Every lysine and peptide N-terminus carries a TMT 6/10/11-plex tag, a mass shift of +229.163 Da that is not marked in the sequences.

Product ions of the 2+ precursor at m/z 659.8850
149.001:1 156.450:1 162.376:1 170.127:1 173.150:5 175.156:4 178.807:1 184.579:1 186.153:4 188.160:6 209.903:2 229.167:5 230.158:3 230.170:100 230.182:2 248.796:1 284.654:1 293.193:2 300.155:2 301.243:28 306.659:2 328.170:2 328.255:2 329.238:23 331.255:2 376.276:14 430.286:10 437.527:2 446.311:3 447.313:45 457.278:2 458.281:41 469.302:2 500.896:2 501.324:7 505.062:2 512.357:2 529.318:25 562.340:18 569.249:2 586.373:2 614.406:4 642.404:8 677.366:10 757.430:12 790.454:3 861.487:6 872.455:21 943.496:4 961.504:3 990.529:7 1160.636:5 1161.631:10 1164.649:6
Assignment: VEAIDDAK [very high, 99%]
Elemental formula: C52[13C]8H101N11[15N]2O19; Monoisotopic mass: 1317.7546 Da; Share of listed intensity explained: 81%; Bonds covered: 7 of 7; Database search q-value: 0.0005; Neutral mass: 1317.755 Da
Assigned peaks: {"376.276": "y1", "447.313": "y2", "562.340": "y3", "677.366": "y4", "790.454": "y5", "861.487": "y6", "990.529": "y7", "329.238": "b1", "458.281": "b2", "529.318": "b3", "642.404": "b4", "757.430": "b5", "872.455": "b6", "943.496": "b7", "301.243": "a1", "430.286": "a2", "501.324": "a3", "614.406": "a4", "300.155": "int(AID)", "230.170": "tag ion"}

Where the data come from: Sample organism: Lathyrus oleraceus subsp. oleraceus. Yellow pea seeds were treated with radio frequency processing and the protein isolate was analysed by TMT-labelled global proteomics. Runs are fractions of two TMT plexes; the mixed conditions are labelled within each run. Experimental condition: material: seed protein isolate. Proteins were subjected to digestion with trypsin. MS instrument: Q Exactive | fragmentation: HCD.